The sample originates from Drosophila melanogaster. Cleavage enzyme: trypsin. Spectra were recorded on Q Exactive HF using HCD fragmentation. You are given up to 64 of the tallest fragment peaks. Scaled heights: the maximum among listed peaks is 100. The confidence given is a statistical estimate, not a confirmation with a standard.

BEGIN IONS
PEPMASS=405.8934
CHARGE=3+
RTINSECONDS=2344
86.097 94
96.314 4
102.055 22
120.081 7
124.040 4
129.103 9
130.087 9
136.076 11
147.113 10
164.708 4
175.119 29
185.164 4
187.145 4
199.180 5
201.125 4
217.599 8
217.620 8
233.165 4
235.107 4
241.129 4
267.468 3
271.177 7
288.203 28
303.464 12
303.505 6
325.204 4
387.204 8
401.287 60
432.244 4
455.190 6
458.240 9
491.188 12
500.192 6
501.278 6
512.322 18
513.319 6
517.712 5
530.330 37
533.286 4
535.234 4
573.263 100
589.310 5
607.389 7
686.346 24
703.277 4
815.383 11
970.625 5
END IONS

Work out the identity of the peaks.
mz,ion
175.119,y1+
288.203,y2+
401.287,y3+
530.330,y4+
458.240,b4+
573.263,b5+
686.346,b6+
815.383,b7+
271.177,y2-NH3+
512.322,y4-H2O+
241.129,b2-NH3+
86.097,imm(L/I)
102.055,imm(E)

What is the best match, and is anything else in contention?
TREADLELLR (confidence 99%)

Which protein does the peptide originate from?
SUMO-activating enzyme subunit 1 (CG12276, A0ANV7), residues 257 to 266; it is shared, with other genes numbering 1.